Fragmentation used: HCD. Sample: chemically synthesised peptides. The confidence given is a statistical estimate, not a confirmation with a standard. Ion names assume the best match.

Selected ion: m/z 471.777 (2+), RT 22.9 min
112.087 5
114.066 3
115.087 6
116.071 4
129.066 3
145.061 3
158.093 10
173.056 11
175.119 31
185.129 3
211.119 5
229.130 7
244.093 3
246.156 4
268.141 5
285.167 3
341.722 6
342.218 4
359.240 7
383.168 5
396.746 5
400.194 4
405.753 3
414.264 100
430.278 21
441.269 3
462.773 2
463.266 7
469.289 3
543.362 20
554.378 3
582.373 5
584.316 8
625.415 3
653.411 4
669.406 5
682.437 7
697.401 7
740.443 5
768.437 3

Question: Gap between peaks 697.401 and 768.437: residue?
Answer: Spacing 71.036 -> alanine (A), residue mass 71.037.

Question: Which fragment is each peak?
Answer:
mz,ion
112.09,imm. R-NH3
129.07,internal GA
145.06,a2
158.09,y1-NH3
173.06,b2
175.12,y1
185.13,internal LA
229.13,y2-NH3
244.09,b3
246.16,y2
285.17,internal GAR
341.72,y6-NH3^2+
342.22,y3-NH3
359.24,y3
383.17,b4-NH3
400.19,b4
405.75,y8-NH3^2+
414.26,y8^2+
430.28,y4
462.77,precursor-H2O^2+
463.27,precursor-NH3^2+
543.36,y5
584.32,b6
669.41,a7
682.44,y6-NH3
697.40,b7
740.44,a8
768.44,b8

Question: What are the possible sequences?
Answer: DGARLALAR
Confidence: very high

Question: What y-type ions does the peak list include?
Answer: y1, y2, y3, y4, y5 and y8.

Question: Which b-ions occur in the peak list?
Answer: b2, b3, b4, b6, b7 and b8.

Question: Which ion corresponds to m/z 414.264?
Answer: At m/z 414.264: y8^2+, corresponding to the last 8 residues (GARLALAR), charge 2+.